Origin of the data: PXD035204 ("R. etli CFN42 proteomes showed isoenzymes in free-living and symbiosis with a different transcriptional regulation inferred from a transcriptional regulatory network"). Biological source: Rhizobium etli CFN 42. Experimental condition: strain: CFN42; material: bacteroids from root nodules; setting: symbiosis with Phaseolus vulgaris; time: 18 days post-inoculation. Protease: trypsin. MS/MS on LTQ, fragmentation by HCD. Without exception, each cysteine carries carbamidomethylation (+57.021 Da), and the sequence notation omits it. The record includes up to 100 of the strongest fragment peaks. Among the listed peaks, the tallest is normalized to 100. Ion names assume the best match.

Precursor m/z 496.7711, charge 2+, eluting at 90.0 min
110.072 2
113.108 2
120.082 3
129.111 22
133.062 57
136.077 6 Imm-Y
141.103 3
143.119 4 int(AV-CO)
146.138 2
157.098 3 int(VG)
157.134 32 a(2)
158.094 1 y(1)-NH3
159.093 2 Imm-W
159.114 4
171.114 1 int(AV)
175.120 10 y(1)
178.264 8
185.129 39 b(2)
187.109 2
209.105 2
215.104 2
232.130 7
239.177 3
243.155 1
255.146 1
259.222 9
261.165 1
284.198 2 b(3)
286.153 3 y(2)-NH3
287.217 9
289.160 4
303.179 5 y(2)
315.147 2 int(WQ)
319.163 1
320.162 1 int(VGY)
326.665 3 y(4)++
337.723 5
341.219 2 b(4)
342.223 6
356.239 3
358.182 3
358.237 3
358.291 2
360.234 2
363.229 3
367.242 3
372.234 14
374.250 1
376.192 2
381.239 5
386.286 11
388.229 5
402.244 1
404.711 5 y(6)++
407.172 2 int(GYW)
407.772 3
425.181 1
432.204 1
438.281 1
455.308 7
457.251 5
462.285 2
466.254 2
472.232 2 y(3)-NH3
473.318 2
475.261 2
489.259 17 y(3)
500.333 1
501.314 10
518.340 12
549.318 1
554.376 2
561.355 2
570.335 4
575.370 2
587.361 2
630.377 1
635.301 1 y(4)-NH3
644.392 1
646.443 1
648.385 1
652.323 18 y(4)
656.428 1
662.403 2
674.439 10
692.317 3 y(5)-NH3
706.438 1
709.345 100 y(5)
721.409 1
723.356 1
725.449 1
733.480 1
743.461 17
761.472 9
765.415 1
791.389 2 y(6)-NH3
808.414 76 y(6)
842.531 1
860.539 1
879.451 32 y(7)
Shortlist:
1. LAVGYWQR (99%)
Mods: none
Molecular formula: C47H69N13O11
Calculated monoisotopic mass: 991.5240 Da
Precursor mass error: +3.7 ppm
Intensity explained: 53%
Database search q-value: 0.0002
Species: Rhizobium etli
Neutral mass: 991.528 Da